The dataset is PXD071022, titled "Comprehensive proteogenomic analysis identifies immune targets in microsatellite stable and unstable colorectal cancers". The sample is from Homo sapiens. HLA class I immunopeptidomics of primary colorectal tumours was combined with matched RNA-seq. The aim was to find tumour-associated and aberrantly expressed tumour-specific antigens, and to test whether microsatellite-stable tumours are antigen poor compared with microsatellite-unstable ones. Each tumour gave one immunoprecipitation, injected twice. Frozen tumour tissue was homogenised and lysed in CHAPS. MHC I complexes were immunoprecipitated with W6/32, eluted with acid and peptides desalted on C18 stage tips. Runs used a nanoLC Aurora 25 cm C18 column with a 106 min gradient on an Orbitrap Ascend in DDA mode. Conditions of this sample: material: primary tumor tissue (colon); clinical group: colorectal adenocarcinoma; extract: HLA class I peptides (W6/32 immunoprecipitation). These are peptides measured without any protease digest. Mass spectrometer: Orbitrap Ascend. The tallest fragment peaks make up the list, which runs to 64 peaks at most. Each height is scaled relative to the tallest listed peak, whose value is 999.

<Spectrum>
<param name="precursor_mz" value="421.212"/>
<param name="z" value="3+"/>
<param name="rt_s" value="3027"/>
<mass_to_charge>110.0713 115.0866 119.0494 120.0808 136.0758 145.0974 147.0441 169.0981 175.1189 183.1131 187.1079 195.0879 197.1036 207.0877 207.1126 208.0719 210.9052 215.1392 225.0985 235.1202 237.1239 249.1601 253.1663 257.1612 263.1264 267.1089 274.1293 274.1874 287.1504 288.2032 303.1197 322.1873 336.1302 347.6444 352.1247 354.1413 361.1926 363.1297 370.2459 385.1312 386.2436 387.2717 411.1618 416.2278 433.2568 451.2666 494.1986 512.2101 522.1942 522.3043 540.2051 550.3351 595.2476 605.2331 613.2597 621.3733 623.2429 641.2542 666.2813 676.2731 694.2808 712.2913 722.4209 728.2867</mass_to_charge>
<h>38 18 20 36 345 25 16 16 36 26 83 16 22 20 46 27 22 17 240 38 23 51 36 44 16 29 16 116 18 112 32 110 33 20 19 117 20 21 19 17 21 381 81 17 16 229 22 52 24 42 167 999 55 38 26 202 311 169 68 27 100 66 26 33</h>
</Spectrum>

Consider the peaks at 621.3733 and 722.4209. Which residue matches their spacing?
gap=101.0476; residue=threonine (T); residue mass=101.0477

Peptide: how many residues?
A total of 11 residues.

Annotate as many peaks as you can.
immonium H = 110.0713, immonium Y = 136.0758, a2 = 197.1036, b2-H2O = 207.0877, b2 = 225.0985, y2-NH3 = 257.1612, int(HE) = 267.1089, y2 = 274.1874, b3-H2O = 336.1302, b7-H2O++ = 347.6444, b3 = 354.1413, y3-NH3 = 370.2459, y3 = 387.2717, b4 = 411.1618, int(YIR) = 433.2568, a5 = 512.2101, b5-H2O = 522.1942, b5 = 540.2051, y4 = 550.3351, a6 = 613.2597, y5 = 621.3733, b6-H2O = 623.2429, b6 = 641.2542, b7-H2O = 694.2808, b7 = 712.2913, y6 = 722.4209

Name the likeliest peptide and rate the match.
#1 SHEGETAYIRV (99%)

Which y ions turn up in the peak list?
y2, y3, y4, y5 and y6.

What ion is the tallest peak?
m/z 550.3351, ion y4, the last 4 residues (YIRV), charge 1+.